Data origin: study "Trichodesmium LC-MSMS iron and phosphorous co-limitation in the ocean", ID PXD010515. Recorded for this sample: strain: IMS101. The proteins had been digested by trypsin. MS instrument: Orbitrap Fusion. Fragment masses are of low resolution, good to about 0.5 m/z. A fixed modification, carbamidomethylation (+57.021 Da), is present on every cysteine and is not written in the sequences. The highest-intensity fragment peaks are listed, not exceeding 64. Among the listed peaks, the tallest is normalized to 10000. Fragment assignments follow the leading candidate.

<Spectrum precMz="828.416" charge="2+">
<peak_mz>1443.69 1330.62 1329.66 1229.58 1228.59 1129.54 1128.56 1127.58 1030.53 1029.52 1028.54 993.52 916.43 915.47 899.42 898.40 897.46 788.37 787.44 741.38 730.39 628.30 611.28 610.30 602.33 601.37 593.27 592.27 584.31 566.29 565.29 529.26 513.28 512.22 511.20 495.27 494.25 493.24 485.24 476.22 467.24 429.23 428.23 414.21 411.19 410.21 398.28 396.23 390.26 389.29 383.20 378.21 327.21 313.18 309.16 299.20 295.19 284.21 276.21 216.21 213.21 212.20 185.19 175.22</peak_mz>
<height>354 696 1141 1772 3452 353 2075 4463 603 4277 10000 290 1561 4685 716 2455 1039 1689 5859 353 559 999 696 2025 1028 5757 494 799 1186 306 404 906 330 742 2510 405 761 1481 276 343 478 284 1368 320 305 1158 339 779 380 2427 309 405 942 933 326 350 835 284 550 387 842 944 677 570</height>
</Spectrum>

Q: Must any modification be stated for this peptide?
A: The answer is no.

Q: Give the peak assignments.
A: {"y_1": 175.22, "a_2": 185.19, "y_2": 276.21, "a_3": 299.20, "b_3-H2O": 309.16, "b_3": 327.21, "y_3": 389.29, "y_3 M+1": 390.26, "b_4-H2O": 410.21, "b_4": 428.23, "b_4 M+1": 429.23, "b_5-H2O": 511.20, "b_5": 529.26, "y_5-NH3": 584.31, "y_5": 601.37, "y_5 M+1": 602.33, "b_6-H2O": 610.30, "b_6": 628.30, "y_6": 730.39, "b_7": 741.38, "y_7": 787.44, "y_7 M+1": 788.37, "y_8-H2O": 897.46, "y_8-NH3": 898.40, "y_8-NH3 M+1": 899.42, "y_8": 915.47, "y_8 M+1": 916.43, "y_9": 1028.54, "y_9 M+1": 1029.52, "y_10": 1127.58, "y_10 M+1": 1128.56, "y_11": 1228.59, "y_11 M+1": 1229.58, "y_12": 1329.66, "y_12 M+1": 1330.62, "y_13": 1443.69}

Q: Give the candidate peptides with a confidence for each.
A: DPNTTVIQGEPDITR
Confidence: confident

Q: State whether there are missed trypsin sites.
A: It has none.